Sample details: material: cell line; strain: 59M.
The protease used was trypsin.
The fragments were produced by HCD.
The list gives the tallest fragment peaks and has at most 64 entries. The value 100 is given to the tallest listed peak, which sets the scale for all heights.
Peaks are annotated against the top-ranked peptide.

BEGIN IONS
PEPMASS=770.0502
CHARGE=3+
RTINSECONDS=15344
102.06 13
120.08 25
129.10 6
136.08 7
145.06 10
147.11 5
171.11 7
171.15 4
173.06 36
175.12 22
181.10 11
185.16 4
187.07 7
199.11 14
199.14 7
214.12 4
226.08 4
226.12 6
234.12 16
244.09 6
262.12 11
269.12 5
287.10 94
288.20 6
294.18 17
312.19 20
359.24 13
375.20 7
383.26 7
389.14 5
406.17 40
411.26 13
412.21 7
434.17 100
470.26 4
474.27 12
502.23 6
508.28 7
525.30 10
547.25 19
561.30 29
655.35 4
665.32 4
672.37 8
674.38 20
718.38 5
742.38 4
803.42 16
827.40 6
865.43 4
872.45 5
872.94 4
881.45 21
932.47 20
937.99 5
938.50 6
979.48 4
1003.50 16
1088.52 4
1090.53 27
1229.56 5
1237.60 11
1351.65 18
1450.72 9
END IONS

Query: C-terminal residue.
Arginine, R.

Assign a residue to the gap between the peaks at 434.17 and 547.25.
A difference of 113.08 is observed; it matches leucine or isoleucine (L/I), residue mass 113.08.

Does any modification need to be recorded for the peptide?
Yes, carbamylation on the N-terminus.

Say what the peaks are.
| m/z | ion |
|---|---|
| 175.12 | y1 |
| 288.20 | y2 |
| 359.24 | y3 |
| 474.27 | y4 |
| 561.30 | y5 |
| 674.38 | y6 |
| 803.42 | y7 |
| 932.47 | y8 |
| 1003.50 | y9 |
| 1090.53 | y10 |
| 1237.60 | y11 |
| 1351.65 | y12 |
| 1450.72 | y13 |
| 881.45 | y16^2 |
| 937.99 | y17^2 |
| 173.06 | b1 |
| 287.10 | b2 |
| 434.17 | b3 |
| 547.25 | b4 |
| 872.45 | y16-18^2 |
| 872.94 | y16-17^2 |
| 145.06 | a1 |
| 406.17 | a3 |
| 171.11 | internal PT-28 |
| 181.10 | internal PT-18 |
| 187.07 | internal DA |
| 199.11 | internal PT |
| 214.12 | internal VN |
| 234.12 | internal NF-28 |
| 262.12 | internal NF |
| 294.18 | internal IPT-18 |
| 312.19 | internal IPT |
| 375.20 | internal NFI |
| 411.26 | internal PTIV |
| 525.30 | internal PTIVN |
| 672.37 | internal PTIVNF |
| 102.06 | imm E |
| 120.08 | imm F |
| 938.50 | y17^2 13C |

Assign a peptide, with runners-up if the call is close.
[Carbamyl]-ENFIPTIVNFSAEEISDAIR
Reliability: almost certain